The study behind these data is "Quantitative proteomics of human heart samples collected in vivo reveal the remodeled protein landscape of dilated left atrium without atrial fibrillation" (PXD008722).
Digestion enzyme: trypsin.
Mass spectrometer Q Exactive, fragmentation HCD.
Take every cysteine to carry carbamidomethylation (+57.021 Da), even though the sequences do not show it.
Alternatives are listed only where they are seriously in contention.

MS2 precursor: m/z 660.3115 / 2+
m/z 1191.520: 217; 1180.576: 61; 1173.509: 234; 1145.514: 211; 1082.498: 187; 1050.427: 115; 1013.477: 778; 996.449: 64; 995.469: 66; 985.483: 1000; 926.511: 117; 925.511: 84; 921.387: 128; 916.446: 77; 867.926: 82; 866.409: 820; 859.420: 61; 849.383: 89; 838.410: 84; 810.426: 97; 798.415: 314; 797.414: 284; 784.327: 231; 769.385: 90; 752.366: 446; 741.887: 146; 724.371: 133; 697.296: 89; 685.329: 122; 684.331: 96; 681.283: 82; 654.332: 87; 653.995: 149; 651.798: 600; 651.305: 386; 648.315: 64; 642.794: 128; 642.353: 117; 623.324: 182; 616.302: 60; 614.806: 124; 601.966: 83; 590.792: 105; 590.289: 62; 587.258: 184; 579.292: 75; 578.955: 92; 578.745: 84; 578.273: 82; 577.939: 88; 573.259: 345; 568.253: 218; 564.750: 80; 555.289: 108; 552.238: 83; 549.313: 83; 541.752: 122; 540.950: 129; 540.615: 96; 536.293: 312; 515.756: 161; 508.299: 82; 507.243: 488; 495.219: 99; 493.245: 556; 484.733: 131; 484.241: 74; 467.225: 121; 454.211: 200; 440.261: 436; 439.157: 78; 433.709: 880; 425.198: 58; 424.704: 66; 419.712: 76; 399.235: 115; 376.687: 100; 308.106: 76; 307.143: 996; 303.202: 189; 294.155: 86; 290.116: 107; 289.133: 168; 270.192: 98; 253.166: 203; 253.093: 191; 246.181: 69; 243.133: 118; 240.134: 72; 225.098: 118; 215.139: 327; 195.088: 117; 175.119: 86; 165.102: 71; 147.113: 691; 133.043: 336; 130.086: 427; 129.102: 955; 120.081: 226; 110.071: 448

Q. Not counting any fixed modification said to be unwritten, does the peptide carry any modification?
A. No reportable modification.

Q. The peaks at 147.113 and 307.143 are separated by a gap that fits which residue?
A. The gap comes to 160.030. The residue that fits is cysteine (C) with carbamidomethylation, residue mass 160.031.

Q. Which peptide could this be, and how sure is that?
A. LREHSENFCK (almost certain, 99%)

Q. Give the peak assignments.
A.
- 147.113: y(1)
- 307.143: y(2)
- 454.211: y(3)
- 568.253: y(4)
- 697.296: y(5)
- 784.327: y(6)
- 921.387: y(7)
- 1050.427: y(8)
- 270.192: b(2)
- 399.235: b(3)
- 536.293: b(4)
- 623.324: b(5)
- 752.366: b(6)
- 376.687: b(6)++
- 866.409: b(7)
- 433.709: b(7)++
- 1013.477: b(8)
- 507.243: b(8)++
- 1173.509: b(9)
- 587.258: b(9)++
- 129.102: y(1)-H2O
- 130.086: y(1)-NH3
- 289.133: y(2)-H2O
- 290.116: y(2)-NH3
- 253.166: b(2)-NH3
- 849.383: b(7)-NH3
- 424.704: b(7)-H2O++
- 425.198: b(7)-NH3++
- 995.469: b(8)-H2O
- 996.449: b(8)-NH3
- 578.745: b(9)-NH3++
- 508.299: a(4)
- 724.371: a(6)
- 838.410: a(7)
- 985.483: a(8)
- 1145.514: a(9)
- 651.305: parent-H2O++
- 651.798: parent-NH3++
- 225.098: internal HS
- 308.106: internal FC
- 110.071: imm(H)
- 120.081: imm(F)
- 133.043: imm(C(cam))

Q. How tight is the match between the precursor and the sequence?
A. The calculated m/z comes out at 660.3117, for an error of -0.3 ppm.

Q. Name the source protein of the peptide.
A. Serine/threonine-protein kinase MRCK beta (CDC42BPB, Q9Y5S2), residues 646 to 655.